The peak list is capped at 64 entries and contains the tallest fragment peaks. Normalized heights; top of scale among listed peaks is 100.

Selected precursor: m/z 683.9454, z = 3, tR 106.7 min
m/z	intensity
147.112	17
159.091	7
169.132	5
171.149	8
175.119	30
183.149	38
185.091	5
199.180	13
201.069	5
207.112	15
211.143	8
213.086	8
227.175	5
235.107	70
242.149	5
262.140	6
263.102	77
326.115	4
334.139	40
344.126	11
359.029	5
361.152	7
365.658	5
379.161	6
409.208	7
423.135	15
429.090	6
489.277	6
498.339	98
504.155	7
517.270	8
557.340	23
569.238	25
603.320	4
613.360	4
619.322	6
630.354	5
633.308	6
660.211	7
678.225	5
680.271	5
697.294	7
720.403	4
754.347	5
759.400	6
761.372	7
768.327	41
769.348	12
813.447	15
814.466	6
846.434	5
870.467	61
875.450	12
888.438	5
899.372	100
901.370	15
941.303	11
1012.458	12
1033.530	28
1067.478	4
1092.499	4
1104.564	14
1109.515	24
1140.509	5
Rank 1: ETMC(+57.02)SSMNPIMAQC(+57.02)FDK
Chance of being right: 0.99
Monoisotopic mass: 2048.8134 Da
Matched intensity: 34%
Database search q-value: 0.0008
Protein: Unconventional myosin-Ic (Myo1c, Q9WTI7)
Taxon: Mus musculus
Precursor neutral mass: 2048.814 Da
Order not fixed by the main ion series: E1-N8
Fragment matches: 147.112 = y1 | 213.086 = b2-H2O | 262.140 = y2 | 334.139 = a3 | 344.126 = b3-H2O | 409.208 = y3 | 423.135 = C(+57.02)FD internal | 504.155 = b4-H2O | 569.238 = y4 | 678.225 = b6-H2O | 680.271 = y5-NH3 | 697.294 = y5 | 768.327 = y6 | 899.372 = y7 | 901.370 = y15-H2O(2+) | 941.303 = b8 | 1012.458 = y8 | 1109.515 = y9
Probable co-eluting peptide: DFAYGEADPLIR/2 at m/z 683.83, with 175.119 = y1 | 263.102 = b2 | 498.339 = y4 | 813.447 = y7 | 870.467 = y8 | 1033.530 = y9 | 1104.564 = y10

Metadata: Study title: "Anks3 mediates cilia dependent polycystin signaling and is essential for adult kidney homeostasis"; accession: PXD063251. Sample from Mus musculus. The sample: strain: Pkd1 flox/flox; Pax8rtTA; TetOCre; material: primary kidney cell culture; extract: anti-Anks3 immunoprecipitate, 75 kDa gel band. Protein digestion was performed with trypsin. Mass spectrometer: Q Exactive Plus.